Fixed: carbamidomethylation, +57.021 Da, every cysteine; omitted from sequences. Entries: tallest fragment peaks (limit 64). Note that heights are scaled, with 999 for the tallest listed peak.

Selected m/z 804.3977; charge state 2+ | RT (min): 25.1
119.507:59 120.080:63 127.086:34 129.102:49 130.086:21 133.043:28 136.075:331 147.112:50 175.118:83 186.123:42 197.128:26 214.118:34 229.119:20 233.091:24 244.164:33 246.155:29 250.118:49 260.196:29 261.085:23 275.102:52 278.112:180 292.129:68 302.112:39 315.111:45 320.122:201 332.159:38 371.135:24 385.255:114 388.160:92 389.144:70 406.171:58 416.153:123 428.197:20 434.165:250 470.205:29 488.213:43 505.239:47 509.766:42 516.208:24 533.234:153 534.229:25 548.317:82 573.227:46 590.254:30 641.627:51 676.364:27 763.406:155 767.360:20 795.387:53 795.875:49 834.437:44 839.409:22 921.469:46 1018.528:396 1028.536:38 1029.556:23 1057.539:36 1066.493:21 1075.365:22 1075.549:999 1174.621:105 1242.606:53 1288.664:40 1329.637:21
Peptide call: (fo)-QYNVGPSASQYPLR
Est. probability: 85%
Modified residues: formylation on the N-terminus | Formula: C71H106N20O23 | Precursor mass error: +4.3 ppm | Matched intensity: 76% | Bonds covered: 10 of 13 | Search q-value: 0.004 | Measured neutral mass: 1606.781 Da
What each peak is: 136.075 (imm Y), 175.118 (y1), 186.123 (internal NV-CO), 214.118 (internal NV), 250.118 (internal YN-CO), 278.112 (internal YN), 292.129 (a2), 302.112 (b2-H2O), 320.122 (b2), 385.255 (y3), 406.171 (a3), 416.153 (b3-H2O), 434.165 (b3), 505.239 (a4), 509.766 (y9++), 516.208 (b4-NH3), 533.234 (b4), 548.317 (y4), 573.227 (b5-NH3), 590.254 (b5), 763.406 (y6), 795.387 (parent-H2O++), 795.875 (parent-NH3++), 834.437 (y7), 921.469 (y8), 1018.528 (y9), 1057.539 (y10-H2O), 1075.549 (y10), 1174.621 (y11), 1288.664 (y12)

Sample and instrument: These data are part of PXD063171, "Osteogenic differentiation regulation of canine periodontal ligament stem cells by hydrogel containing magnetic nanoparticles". The sample is from Canis lupus lupus. The sample: material: periodontal ligament stem cells. The proteins were cleaved with trypsin. MS used: Q Exactive.